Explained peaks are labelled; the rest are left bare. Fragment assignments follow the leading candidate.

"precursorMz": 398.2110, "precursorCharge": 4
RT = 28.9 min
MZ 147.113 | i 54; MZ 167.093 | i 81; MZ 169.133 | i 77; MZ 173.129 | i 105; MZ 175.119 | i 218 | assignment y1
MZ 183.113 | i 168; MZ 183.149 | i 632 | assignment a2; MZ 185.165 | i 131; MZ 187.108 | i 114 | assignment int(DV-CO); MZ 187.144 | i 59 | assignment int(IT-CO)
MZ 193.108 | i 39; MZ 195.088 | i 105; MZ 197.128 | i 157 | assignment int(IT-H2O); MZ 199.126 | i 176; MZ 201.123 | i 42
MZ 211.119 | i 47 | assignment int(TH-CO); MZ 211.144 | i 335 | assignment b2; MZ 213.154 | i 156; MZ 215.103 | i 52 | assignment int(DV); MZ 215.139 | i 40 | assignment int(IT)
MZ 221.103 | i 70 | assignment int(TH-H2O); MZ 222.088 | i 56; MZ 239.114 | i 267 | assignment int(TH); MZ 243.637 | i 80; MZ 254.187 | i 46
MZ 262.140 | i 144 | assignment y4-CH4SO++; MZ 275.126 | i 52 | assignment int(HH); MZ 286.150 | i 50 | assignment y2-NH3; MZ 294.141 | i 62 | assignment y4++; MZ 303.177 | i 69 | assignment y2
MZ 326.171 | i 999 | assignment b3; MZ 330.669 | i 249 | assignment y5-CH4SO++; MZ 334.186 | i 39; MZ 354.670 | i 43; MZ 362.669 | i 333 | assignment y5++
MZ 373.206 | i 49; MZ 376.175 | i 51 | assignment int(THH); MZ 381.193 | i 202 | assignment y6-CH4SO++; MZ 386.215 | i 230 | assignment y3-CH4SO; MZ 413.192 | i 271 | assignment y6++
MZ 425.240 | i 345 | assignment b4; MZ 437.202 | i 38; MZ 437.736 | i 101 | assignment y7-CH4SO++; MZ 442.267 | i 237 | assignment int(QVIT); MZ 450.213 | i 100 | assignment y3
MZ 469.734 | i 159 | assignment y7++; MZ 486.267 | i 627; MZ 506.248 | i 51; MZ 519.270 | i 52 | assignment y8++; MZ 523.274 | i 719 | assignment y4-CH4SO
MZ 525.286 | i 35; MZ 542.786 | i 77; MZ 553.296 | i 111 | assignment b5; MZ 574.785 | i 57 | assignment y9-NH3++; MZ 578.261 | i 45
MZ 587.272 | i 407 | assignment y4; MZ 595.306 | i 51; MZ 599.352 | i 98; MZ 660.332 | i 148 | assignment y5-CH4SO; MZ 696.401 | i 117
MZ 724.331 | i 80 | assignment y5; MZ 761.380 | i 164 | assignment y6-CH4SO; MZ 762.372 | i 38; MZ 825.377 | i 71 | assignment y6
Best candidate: PIDVQVITHHM[+15.9949]QR (99%)
Molecular formula: C68H112N22O20S
Calculated mass: 1588.8144 Da
Matched intensity: 74%
Cleavages seen: 11 of 12
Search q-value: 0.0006
Organism: Homo sapiens
Residues the ladder does not order: P1-I2

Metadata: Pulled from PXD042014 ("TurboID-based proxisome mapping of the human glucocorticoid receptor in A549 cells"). The sample material stems from Homo sapiens. Recorded for this sample: strain: A549; material: cells; extract: streptavidin pull-down of biotinylated proteins. The digesting enzyme was trypsin. MS2 spectra: HCD, acquired on Q Exactive HF.